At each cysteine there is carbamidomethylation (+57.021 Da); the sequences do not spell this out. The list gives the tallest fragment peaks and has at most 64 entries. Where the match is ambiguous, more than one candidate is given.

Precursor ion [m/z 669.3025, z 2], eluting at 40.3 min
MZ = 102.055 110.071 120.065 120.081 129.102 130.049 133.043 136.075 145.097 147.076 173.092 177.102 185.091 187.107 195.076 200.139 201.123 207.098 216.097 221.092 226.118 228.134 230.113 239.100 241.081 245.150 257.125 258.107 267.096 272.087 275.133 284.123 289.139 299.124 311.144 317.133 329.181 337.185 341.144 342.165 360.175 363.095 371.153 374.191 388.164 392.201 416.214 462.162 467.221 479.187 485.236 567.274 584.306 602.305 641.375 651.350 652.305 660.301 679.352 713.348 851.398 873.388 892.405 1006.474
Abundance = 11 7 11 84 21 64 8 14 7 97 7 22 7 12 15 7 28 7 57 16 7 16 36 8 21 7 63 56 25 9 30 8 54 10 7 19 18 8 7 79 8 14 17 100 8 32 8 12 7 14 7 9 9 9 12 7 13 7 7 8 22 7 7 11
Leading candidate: TNLSSVSDCVQQ (confident, 99%)
PTMs: only the fixed ones
Precursor mass error: -1.8 ppm
Explained intensity: 34%
Bond coverage: 5 of 11
Precursor neutral mass: 1336.590 Da
Order taken from the database: T1-N2, S5-V10
Fragment matches: 130.049: y1-NH3 | 133.043: imm. C(cam) | 147.076: y1 | 216.097: b2 | 257.125: y2-H2O | 258.107: y2-NH3 | 275.133: y2 | 329.181: b3 | 363.095: int SDC | 388.164: int CVQ | 416.214: b4 | 462.162: int VSDC | 485.236: b5-H2O | 584.306: b6-H2O | 660.301: precursor-H2O++

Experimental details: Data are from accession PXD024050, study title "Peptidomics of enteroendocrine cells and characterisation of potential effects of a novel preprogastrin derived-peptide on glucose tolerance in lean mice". This one is from Mus musculus. Enzyme: none (no digestion step). The mass spectrometer used for acquisition was Q Exactive.